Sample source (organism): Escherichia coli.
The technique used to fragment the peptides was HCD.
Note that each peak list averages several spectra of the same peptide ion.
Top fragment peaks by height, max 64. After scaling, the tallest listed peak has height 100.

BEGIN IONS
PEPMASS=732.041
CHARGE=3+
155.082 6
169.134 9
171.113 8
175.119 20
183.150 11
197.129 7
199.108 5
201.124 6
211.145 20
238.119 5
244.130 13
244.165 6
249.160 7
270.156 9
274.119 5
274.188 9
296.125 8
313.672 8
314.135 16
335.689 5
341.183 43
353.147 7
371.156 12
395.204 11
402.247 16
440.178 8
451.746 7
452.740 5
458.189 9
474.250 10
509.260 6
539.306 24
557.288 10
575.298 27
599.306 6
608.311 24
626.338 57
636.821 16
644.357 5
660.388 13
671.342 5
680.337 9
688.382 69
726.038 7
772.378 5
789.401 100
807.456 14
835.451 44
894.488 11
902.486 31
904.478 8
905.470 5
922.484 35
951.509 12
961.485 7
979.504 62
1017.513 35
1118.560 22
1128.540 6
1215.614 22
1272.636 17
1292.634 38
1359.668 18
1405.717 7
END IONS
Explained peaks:
| m/z | ion |
|---|---|
| 175.119 | y1+ +R |
| 274.188 | y2+ +V |
| 402.247 | y3+ +Q |
| 539.306 | y4+ +H |
| 270.156 | y4++ |
| 626.338 | y5+ +S |
| 313.672 | y5++ |
| 789.401 | y6+ +Y |
| 395.204 | y6++ |
| 902.486 | y7+ +I |
| 451.746 | y7++ |
| 1017.513 | y8+ +D |
| 509.260 | y8++ |
| 1118.560 | y9+ +T |
| 1215.614 | y10+ +P |
| 608.311 | y10++ |
| 1272.636 | y11+ +G |
| 636.821 | y11++ |
| 1359.668 | y12+ +S |
| 680.337 | y12++ |
| 474.250 | b4+ |
| 575.298 | b5+ +T |
| 688.382 | b6+ +L |
| 835.451 | b7+ +F |
| 922.484 | b8+ +S |
| 979.504 | b9+ +G |
| 1292.634 | b12+ +PTD |
| 1405.717 | b13+ +I |
| 772.378 | y6-NH3+ |
| 599.306 | y10-H2O++ |
| 557.288 | b5-H2O+ |
| 335.689 | b6-H2O++ |
| 904.478 | b8-H2O+ |
| 452.740 | b8-H2O++ |
| 961.485 | b9-H2O+ |
| 660.388 | a6+ |
| 807.456 | a7+ |
| 894.488 | a8+ |
| 951.509 | a9+ |
| 726.038 | precursor-H2O+++ |
| 155.082 | GP internal |
| 171.113 | PT-CO internal |
| 199.108 | PT internal |
| 296.125 | PTD-H2O internal |
| 314.135 | PTD internal |
| 371.156 | GPTD internal |
| 905.470 | b8-H2O+ isotope |
Matches:
- RSVMTLFSGPTDIYSHQVR (0.99)
Monoisotopic mass: 2193.1001 Da; Share of listed intensity explained: 84%; Bonds covered: 15 of 18; Organism: Escherichia coli; Order taken from the database: R1-M4